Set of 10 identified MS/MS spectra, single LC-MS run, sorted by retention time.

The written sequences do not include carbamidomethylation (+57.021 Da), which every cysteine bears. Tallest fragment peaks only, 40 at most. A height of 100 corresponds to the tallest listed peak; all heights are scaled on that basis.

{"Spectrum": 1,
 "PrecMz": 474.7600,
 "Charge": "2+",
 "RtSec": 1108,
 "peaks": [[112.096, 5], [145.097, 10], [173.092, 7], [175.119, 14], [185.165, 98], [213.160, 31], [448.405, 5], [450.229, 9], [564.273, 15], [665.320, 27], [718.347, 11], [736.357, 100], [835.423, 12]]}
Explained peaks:
145.10	internal-AT-28
173.09	internal-AT
175.12	y1
185.17	a2
213.16	b2
450.23	y4
564.27	y5
665.32	y6
718.35	y7-18
736.36	y7
835.42	y8
Likeliest peptide: IVATNSTSR
Confidence: confident
Explained intensity: 97%

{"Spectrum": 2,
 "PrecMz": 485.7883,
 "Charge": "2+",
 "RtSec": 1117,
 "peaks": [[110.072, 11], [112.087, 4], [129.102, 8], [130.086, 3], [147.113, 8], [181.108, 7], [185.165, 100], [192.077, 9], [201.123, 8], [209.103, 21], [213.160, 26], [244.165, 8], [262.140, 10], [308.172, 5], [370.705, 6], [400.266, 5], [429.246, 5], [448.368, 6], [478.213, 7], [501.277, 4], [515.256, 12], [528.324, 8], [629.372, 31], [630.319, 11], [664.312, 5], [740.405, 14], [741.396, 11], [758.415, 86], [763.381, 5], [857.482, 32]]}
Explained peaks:
112.09	imm R-17
129.10	y1-18
130.09	y1-17
147.11	y1
185.17	a2
213.16	b2
244.17	y2
370.71	y6-18^2
400.27	y3
429.25	y7^2
515.26	internal-ETQR
528.32	y4
629.37	y5
740.41	y6-18
758.42	y6
857.48	y7
Likeliest peptide: IVETQRPK
Confidence: confident
Explained intensity: 75%

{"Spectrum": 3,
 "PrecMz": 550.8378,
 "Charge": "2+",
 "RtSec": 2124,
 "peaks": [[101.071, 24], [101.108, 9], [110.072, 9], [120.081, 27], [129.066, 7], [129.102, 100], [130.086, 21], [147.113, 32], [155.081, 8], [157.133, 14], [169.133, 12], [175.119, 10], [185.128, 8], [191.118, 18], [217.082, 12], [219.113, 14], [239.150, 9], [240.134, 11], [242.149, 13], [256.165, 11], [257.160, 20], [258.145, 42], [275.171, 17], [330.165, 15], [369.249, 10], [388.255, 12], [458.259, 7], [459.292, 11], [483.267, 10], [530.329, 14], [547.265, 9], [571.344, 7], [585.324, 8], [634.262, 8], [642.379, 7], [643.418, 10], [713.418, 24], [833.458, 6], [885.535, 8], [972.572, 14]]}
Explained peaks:
101.07	imm Q
101.11	a1
129.10	y1-18
130.09	y1-17
147.11	y1
157.13	internal-IA-28
185.13	internal-IA
217.08	internal-SE
242.15	internal-IQ
256.17	internal-IAA
257.16	y2-18
258.15	y2-17
275.17	y2
330.17	internal-SEL
369.25	internal-LIAA
388.26	y3
458.26	b4
459.29	y4
530.33	y5
571.34	b5
642.38	b6
643.42	y6
713.42	b7
885.54	y8
972.57	y9
Likeliest peptide: KSELIAAIQK
Confidence: confident
Explained intensity: 73%

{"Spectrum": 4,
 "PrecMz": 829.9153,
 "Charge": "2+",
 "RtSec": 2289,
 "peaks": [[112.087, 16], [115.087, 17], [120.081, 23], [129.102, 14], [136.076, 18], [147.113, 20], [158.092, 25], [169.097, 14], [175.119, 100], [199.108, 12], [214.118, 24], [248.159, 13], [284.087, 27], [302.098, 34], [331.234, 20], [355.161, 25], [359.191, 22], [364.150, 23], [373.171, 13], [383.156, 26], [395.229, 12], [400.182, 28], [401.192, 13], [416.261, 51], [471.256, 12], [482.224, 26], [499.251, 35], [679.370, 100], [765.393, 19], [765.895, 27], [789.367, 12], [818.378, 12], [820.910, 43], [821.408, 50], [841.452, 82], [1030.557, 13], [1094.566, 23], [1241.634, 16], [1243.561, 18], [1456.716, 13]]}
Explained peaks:
112.09	imm R-17
120.08	imm F
158.09	y1-17
175.12	y1
284.09	b3-18
302.10	b3
383.16	b4-18
400.18	internal-QAEA
416.26	y4
679.37	y12^2
765.39	y14^2
765.90	y14^2+i
818.38	b7
820.91	precursor-18^2
821.41	precursor-17^2
841.45	y8
1094.57	y10-17
1241.63	y11-17
1243.56	b11
Likeliest peptide: EGDVFNRPQAEAGLR
Confidence: fairly confident
Explained intensity: 66%

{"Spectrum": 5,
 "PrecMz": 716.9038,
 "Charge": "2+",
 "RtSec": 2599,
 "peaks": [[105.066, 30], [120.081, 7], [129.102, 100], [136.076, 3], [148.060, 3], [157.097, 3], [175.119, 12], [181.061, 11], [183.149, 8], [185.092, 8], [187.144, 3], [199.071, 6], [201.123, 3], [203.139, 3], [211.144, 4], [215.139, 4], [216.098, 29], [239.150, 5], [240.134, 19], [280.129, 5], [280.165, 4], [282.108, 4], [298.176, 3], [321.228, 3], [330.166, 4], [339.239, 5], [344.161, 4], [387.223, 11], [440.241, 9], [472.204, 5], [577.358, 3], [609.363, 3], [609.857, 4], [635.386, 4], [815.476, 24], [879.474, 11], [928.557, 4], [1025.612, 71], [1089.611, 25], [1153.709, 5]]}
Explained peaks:
136.08	imm Y
175.12	y1
199.07	b2-17
216.10	b2
339.24	internal-KPL
440.24	y7^2
577.36	y10-64^2
609.36	y10^2
635.39	y5
815.48	y7-64
879.47	y7
928.56	y8-64
1025.61	y9-64
1089.61	y9
1153.71	y10-64
Likeliest peptide: SQKPLPM(ox)YILAR
Confidence: fairly confident
Explained intensity: 46%

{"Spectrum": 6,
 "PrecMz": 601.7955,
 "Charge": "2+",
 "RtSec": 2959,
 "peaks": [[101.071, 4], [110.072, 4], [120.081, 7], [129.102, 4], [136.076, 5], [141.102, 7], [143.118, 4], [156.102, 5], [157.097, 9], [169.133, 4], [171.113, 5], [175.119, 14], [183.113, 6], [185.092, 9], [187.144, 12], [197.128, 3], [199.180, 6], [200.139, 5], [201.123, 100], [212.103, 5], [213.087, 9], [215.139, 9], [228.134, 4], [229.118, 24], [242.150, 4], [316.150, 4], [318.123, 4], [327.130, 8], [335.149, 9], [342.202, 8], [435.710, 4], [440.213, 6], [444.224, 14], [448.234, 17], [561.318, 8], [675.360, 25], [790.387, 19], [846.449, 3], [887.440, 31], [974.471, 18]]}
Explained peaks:
157.10	internal-SP-28
175.12	y1
185.09	internal-SP
200.14	internal-NL-28
201.12	a2
213.09	internal-PD
228.13	internal-NL
229.12	b2
316.15	b3
318.12	y2-17
327.13	internal-PDN
335.15	y2
435.71	y7-17^2
440.21	internal-PDNL
444.22	y7^2
448.23	y3
561.32	y4
675.36	y5
790.39	y6
887.44	y7
974.47	y8
Likeliest peptide: DISPDNLICR
Confidence: confident
Explained intensity: 76%

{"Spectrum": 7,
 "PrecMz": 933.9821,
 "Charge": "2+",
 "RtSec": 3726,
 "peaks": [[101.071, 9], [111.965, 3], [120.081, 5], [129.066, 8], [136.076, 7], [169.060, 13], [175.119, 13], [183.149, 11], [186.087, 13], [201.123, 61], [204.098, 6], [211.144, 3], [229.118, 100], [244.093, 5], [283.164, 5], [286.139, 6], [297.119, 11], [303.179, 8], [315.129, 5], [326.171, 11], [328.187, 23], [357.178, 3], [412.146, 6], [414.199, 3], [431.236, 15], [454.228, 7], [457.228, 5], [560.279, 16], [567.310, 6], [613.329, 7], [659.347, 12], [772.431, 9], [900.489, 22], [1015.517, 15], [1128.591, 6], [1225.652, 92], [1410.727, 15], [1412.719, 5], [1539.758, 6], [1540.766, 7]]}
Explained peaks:
101.07	imm Q
129.07	internal-GA
175.12	y1
183.15	internal-PL-28
186.09	internal-GQ
201.12	a2
211.14	internal-PL
229.12	b2
244.09	internal-DQ
286.14	internal-VEG
297.12	internal-EGQ-18
303.18	y3
315.13	internal-EGQ
326.17	internal-PLD
328.19	b3
357.18	internal-LDQ
414.20	internal-VEGQ
431.24	y4
454.23	internal-QPLD
457.23	b4
560.28	y5
567.31	internal-PLDQL
613.33	y11^2
659.35	y6
772.43	y7
900.49	y8
1015.52	y9
1128.59	y10
1225.65	y11
1410.73	y13
Likeliest peptide: DLVEGQPLDQLVEQGAR
Confidence: confident
Explained intensity: 89%

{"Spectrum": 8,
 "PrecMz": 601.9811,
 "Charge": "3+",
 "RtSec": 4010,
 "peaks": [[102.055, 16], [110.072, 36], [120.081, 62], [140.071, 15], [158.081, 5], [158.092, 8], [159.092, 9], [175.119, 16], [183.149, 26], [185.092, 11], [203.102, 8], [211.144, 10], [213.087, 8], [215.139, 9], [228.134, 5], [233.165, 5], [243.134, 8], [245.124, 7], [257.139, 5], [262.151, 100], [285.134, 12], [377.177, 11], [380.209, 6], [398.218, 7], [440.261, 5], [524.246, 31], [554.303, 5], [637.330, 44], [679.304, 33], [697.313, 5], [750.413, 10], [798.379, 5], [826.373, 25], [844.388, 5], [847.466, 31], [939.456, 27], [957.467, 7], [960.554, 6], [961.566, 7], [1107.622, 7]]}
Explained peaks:
102.06	a1
110.07	imm H
120.08	imm F
158.09	y1-17
175.12	y1
183.15	internal-LP-28
203.10	a2
211.14	internal-LP
213.09	b2-18
245.12	y2-17
257.14	internal-HF-28
262.15	y2
285.13	internal-HF
377.18	y3
398.22	internal-IHF
524.25	y4
637.33	y5
679.30	b6-18
697.31	b6
750.41	y6
826.37	b7-18
844.39	b7
847.47	y7
939.46	b8-18
957.47	b8
960.55	y8
961.57	y8+i
1107.62	y9
Likeliest peptide: ETESIHFLPILFDSR
Confidence: confident
Explained intensity: 87%

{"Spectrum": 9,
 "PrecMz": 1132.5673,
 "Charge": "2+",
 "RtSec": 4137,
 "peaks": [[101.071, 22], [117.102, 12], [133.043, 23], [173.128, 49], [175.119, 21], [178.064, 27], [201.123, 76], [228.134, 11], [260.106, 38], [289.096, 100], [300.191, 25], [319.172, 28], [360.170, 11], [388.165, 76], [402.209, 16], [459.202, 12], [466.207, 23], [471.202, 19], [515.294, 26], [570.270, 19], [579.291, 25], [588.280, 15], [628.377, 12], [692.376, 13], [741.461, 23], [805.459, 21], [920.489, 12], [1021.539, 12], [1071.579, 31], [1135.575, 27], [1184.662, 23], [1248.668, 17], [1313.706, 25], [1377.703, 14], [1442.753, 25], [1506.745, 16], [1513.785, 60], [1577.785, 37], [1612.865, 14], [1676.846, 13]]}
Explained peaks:
101.07	imm Q
133.04	imm C(cam)
173.13	a2
175.12	y1
201.12	b2
228.13	internal-QV
260.11	internal-VC
289.10	internal-CQ
300.19	b3
319.17	y3
388.17	internal-VCQ
402.21	y4-64
459.20	internal-CQVA
466.21	y4
515.29	y5-64
570.27	b5-18
579.29	y5
588.28	b5
628.38	y6-64
692.38	y6
741.46	y7-64
805.46	y7
920.49	y8
1021.54	y9
1071.58	y10-64
1135.58	y10
1184.66	y11-64
1248.67	y11
1313.71	y12-64
1377.70	y12
1442.75	y13-64
1506.75	y13
1513.79	y14-64
1577.79	y14
1676.85	y15
Likeliest peptide: TVVCQVAEEINTDLIIM(ox)GSR
Confidence: confident
Explained intensity: 92%

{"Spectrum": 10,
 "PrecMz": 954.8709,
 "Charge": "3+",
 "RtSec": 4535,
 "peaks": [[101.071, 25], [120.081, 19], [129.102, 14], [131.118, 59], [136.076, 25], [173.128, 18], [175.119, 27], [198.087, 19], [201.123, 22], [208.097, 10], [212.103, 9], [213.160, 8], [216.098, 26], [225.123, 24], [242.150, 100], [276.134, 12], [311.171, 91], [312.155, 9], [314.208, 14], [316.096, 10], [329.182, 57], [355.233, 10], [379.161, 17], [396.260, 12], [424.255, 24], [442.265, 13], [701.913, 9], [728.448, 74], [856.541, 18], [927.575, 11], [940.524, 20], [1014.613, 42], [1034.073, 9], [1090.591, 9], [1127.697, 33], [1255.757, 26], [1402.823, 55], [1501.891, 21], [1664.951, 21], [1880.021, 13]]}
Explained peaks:
101.07	imm Q
120.08	imm F
136.08	imm Y
173.13	internal-SI-28
175.12	y1
198.09	internal-QS-18
201.12	internal-SI
213.16	internal-LV
216.10	internal-QS
225.12	b2-17
242.15	b2
276.13	internal-FQ
311.17	b3-18
312.16	b3-17
314.21	internal-SIL
329.18	b3
355.23	internal-ILQ
379.16	internal-SQY
424.26	b4-18
442.27	b4
701.91	y12^2
728.45	y6
856.54	y7
927.58	y8
940.52	y16^2
1014.61	y9
1090.59	y19^2
1127.70	y10
1255.76	y11
1402.82	y12
1501.89	y13
1664.95	y14
Likeliest peptide: LQSILQNSVSQYVFQLSAKPMLLVR
Confidence: confident
Explained intensity: 87%

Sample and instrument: Organism(s): Synechococcus elongatus PCC 7942 = FACHB-805. The study examines how thylakoid membranes and photosynthetic complexes are formed in the cyanobacterium Synechococcus elongatus PCC 7942. Thylakoid biogenesis was modulated by light: cultures were grown 14 days under growth light or high light, then the high-light culture was moved to low light for 5 days. Thylakoid membrane proteomes were compared across these stages by label-free quantification. Recorded for this sample: strain: PCC 7942; material: isolated thylakoid membranes; genotype: wild type; medium: BG11; treatment: growth light (40 µmol photons m-2 s-1); time: 14 days. Digested with trypsin. Measured on Q Exactive.